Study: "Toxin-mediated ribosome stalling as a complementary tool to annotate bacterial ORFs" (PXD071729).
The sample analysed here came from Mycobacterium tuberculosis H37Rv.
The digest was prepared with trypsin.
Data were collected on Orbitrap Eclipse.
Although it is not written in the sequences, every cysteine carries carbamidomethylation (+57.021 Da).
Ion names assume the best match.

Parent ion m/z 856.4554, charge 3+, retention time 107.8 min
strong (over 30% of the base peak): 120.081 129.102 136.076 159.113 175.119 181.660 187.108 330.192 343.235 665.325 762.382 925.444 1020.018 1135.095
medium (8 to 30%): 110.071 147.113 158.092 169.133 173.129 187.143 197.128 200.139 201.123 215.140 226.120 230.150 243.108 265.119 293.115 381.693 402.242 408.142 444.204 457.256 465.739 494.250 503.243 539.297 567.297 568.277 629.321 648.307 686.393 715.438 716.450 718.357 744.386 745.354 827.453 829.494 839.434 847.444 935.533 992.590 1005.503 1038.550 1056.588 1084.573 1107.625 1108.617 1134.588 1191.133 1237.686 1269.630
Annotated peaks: y6 (762.382) | imm Y (136.076) | LTK internal (343.235) | a2 (159.113) | y17++ (1020.018) | y1 (175.119) | imm F (120.081) | y19++ M+1 (1135.095) | y7 (925.444) | y5 (665.325) | b2 (187.108) | y19++ (1134.588) | y6-NH3 (745.354) | y6++ (381.693) | y20++ (1191.133) | y5-NH3 (648.307) | y4 (568.277) | y1-NH3 (158.092)
Candidate: SVLTKPTRPDLSSFIYPPYTER
Confidence: 0.90
Not ruled out: none
Explained intensity: 43%
Backbone bonds with an ion: 8 of 21
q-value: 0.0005
From protein: Aldehyde dehydrogenase (Rv0147, P96824)
Location: 476-497
Taxon: Mycobacterium tuberculosis
Order not shown by the fragments: S1-V2, T4-K5, P6-I15, Y19-E21